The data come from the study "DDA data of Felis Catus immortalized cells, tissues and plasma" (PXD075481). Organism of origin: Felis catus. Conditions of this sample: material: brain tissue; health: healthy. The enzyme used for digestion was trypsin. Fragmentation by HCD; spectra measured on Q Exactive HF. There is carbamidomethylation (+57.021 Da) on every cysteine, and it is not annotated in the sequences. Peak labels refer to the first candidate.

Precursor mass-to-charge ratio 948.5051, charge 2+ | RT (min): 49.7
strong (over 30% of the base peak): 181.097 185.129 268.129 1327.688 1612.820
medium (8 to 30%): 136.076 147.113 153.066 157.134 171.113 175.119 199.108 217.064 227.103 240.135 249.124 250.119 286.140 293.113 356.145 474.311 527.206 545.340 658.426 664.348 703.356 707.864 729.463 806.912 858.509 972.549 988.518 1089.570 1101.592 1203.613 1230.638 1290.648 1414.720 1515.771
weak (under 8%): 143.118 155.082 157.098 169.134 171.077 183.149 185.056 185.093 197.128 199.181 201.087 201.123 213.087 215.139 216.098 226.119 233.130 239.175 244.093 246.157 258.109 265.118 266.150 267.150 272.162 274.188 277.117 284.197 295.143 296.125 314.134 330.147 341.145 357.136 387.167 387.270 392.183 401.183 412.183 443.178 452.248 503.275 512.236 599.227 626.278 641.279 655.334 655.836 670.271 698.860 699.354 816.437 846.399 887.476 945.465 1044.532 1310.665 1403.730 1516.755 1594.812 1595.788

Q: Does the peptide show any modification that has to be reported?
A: Negative.

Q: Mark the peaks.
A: 175.119 y1 | 274.188 y2 | 387.270 y3 | 545.340 y5 | 658.426 y6 | 729.463 y7 | 858.509 y8 | 972.549 y9 | 1101.592 y10 | 1230.638 y11 | 1327.688 y12 | 664.348 y12++ | 1414.720 y13 | 707.864 y13++ | 1515.771 y14 | 1612.820 y15 | 806.912 y15++ | 185.129 b2 | 284.197 b3 | 1310.665 y12-NH3 | 655.836 y12-NH3++ | 698.860 y13-H2O++ | 699.354 y13-NH3++ | 1594.812 y15-H2O | 1595.788 y15-NH3 | 157.134 a2 | 143.118 int. AV-CO | 157.098 int. SP-CO | 169.134 int. VP-CO | 171.113 int. AV | 181.097 int. PT-H2O | 185.093 int. SP | 197.128 int. VP | 199.108 int. PT | 201.087 int. EA | 201.123 int. SI | 216.098 int. EN-CO | 227.103 int. PE | 244.093 int. EN | 268.129 int. PTS-H2O | 272.162 int. IAS | 286.140 int. PTS | 296.125 int. SPE-H2O | 314.134 int. SPE | 356.145 int. PEE | 443.178 int. SPEE | 512.236 int. PTSPE | 641.279 int. PTSPEE | 670.271 int. PEENEA

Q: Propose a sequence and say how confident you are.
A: IAVPTSPEENEAIASIVR
Probability: 99%

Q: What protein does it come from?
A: Pulmonary surfactant-associated protein A (LOC101101085, A0ABI7Z6Y7), residues 182 to 199.

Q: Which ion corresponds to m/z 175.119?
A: m/z 175.119 is y1: the last residue (R), charge 1+.

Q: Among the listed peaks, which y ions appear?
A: y1, y2, y3, y5, y6, y7, y8, y9, y10, y11, y12, y13, y14 and y15.